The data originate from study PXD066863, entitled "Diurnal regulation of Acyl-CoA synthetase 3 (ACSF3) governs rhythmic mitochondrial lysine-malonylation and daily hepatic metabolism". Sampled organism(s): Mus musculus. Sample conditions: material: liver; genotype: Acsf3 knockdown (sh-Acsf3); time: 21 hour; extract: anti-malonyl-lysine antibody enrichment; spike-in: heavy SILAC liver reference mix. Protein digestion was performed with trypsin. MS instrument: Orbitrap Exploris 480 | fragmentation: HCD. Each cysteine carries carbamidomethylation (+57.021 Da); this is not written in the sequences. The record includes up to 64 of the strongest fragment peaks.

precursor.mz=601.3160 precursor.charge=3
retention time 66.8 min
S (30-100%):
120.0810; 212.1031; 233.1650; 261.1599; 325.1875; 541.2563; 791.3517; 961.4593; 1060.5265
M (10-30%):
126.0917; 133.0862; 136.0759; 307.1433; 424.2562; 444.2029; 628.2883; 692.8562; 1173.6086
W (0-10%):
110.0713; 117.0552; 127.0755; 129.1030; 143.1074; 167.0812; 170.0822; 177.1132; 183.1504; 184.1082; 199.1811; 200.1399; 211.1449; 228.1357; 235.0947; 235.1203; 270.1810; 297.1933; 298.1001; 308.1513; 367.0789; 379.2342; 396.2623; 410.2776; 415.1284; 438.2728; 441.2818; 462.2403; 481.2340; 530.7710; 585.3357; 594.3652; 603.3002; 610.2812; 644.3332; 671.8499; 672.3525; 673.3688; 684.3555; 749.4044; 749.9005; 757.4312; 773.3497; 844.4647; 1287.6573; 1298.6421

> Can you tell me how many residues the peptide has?
Residues: 14.

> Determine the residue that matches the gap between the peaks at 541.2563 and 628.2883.
Difference 87.0320, in line with serine (S) (residue mass 87.0320).

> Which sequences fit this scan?
FIIPNIVK[Malonyl]YSPHCK
Estimated confidence: firm

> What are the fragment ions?
- 307.14: y2 +CK
- 444.20: y3 +H
- 541.26: y4 +P
- 628.29: y5 +S
- 791.35: y6 +Y
- 261.16: b2 +FI
- 585.34: b5 +IPN
- 129.10: y1-H2O
- 610.28: y5-H2O
- 233.17: a2
- 183.15: internal IP-CO
- 184.11: internal PN-CO
- 200.14: internal NI-CO
- 211.14: internal IP
- 212.10: internal PN
- 228.14: internal NI
- 235.12: internal PH
- 325.19: internal IPN
- 424.26: internal PNIV
- 438.27: internal IIPN
- 110.07: H immonium
- 120.08: F immonium
- 136.08: Y immonium

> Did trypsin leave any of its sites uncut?
None were missed.

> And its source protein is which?
L-lactate dehydrogenase A chain (Ldha, P06151), residues 119 to 132.